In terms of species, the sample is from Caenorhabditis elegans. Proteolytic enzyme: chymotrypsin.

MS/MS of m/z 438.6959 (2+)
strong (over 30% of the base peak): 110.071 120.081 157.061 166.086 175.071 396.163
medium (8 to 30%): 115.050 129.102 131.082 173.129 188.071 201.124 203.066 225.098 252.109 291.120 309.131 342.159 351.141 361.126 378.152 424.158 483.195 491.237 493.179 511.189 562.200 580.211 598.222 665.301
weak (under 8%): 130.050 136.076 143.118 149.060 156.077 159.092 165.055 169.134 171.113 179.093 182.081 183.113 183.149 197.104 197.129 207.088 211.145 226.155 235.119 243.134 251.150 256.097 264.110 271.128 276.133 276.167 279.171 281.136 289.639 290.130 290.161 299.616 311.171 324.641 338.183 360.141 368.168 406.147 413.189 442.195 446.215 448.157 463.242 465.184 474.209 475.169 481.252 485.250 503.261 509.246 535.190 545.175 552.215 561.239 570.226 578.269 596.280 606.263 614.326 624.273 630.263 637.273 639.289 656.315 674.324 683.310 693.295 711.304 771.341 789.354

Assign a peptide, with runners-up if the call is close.
SDGNHSLF
Reliability: very high

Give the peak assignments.
H immonium = 110.07 | F immonium = 120.08 | y1 = 166.09 | internal SL-CO = 173.13 | a2 = 175.07 | internal SL-H2O = 183.11 | internal HS-CO = 197.10 | internal SL = 201.12 | b2 = 203.07 | internal HS-H2O = 207.09 | internal HS = 225.10 | internal NH = 252.11 | b5(2+) = 256.10 | y2 = 279.17 | b6(2+) = 299.62 | internal GNH = 309.13 | internal HSL = 338.18 | internal GNHS = 396.16 | internal DGNH = 424.16 | a5 = 483.20 | y4-H2O = 485.25 | b5-H2O = 493.18 | y4 = 503.26 | b5 = 511.19 | a6 = 570.23 | b6-H2O = 580.21 | b6 = 598.22 | y6-H2O = 656.32 | y6 = 674.32 | a7 = 683.31 | b7-H2O = 693.30 | b7 = 711.30 | y7-H2O = 771.34 | y7 = 789.35